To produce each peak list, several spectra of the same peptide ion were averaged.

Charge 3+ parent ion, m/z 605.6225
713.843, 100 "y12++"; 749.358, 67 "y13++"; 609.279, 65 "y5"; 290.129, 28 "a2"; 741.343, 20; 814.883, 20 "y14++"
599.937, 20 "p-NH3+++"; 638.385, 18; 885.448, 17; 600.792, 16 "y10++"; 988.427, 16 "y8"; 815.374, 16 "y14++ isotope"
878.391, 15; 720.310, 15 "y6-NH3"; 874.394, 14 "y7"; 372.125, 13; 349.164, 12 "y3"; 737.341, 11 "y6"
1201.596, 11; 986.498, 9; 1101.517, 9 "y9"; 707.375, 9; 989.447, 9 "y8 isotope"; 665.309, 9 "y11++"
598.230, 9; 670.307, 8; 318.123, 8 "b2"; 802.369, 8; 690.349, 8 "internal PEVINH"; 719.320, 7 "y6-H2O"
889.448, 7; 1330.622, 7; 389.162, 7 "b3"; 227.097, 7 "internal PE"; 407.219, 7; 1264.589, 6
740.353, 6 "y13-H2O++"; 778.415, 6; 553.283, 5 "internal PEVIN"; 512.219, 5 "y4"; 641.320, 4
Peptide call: WMAPEVINHQPYDSK, probability 99%
Formula: C82H119N21O24S
Backbone bonds with an ion: 12 of 14

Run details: Organism(s): Zea mays. Fragmentation | CID.